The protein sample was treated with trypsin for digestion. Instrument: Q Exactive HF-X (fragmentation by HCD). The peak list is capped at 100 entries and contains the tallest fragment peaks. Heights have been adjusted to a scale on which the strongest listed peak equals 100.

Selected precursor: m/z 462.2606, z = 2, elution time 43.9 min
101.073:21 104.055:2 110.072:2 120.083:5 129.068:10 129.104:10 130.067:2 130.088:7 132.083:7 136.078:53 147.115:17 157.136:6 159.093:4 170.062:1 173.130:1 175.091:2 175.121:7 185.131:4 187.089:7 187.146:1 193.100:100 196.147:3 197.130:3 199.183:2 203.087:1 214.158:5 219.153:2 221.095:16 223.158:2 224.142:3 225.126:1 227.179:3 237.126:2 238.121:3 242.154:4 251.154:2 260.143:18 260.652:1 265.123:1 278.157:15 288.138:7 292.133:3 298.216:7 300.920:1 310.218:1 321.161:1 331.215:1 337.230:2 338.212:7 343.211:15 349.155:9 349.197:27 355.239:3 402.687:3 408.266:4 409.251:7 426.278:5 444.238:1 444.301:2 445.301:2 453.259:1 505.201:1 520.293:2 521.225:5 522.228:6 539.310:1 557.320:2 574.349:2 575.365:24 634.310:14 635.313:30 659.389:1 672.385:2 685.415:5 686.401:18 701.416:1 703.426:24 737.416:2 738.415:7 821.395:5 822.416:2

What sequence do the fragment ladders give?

Precursor (2+) at m/z 462.2606: neutral mass 922.507 Da.

Series: y; read from: C-terminus; start: water plus a proton (19.018):
y1 147.115: +128.097 = K
y2 278.157: +131.042 = M
y3 349.197: +71.040 = A
y5 575.365: +226.168 = tentatively L/I + L/I
y6 703.426: +128.061 = Q
Difference between MH+ and the last y ion: 220.09 = a gap consistent with G + Y

Start at 1.007 (a proton) and follow the b series from the N-terminus:
b2 221.095: +220.088 = a gap consistent with G + Y
b3 349.155: +128.060 = Q

Reading, N- to C-terminus: <gap 220.088>Q<gap 226.168>AMK (unresolved stretches are given as masses).

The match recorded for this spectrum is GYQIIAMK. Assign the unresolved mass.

The gap of 220.088 is GY, calculated 220.085.
The gap of 226.168 is II, calculated 226.168.
Its calculated mass is 922.495 Da, and the precursor gives 922.507.

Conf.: firm
Fragment annotation: 101.073 is imm. Q | 104.055 is imm. M | 129.104 is y1-H2O | 130.088 is y1-NH3 | 136.078 is imm. Y | 147.115 is y1 | 157.136 is internal-IA-CO | 175.091 is internal-AM-CO | 185.131 is internal-IA | 193.100 is a2 | 199.183 is internal-II-CO | 203.087 is internal-AM | 214.158 is internal-QI-CO | 221.095 is b2 | 227.179 is internal-II | 242.154 is internal-QI | 278.157 is y2 | 292.133 is internal-YQ | 298.216 is internal-IIA | 321.161 is a3 | 349.155 is b3 | 349.197 is y3 | 355.239 is internal-QII | 426.278 is internal-QIIA | 453.259 is parent-H2O(2+) | 557.320 is b5-H2O | 575.365 is y5 | 686.401 is y6-NH3 | 703.426 is y6